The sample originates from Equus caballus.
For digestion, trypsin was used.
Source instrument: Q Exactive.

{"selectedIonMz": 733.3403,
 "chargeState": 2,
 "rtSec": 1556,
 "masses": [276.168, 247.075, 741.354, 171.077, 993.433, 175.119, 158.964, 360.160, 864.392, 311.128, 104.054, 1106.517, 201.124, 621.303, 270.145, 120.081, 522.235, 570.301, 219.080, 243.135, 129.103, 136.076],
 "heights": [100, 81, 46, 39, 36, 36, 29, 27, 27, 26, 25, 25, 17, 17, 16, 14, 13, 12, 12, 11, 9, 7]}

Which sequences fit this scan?
#1 MDILENEVMDTR [99%]

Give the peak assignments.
[(104.05, "imm. M"), (175.12, "y1"), (219.08, "a2"), (243.14, "internal LE"), (247.08, "b2"), (276.17, "y2"), (360.16, "b3"), (522.24, "y4"), (621.30, "y5"), (864.39, "y7"), (993.43, "y8"), (1106.52, "y9")]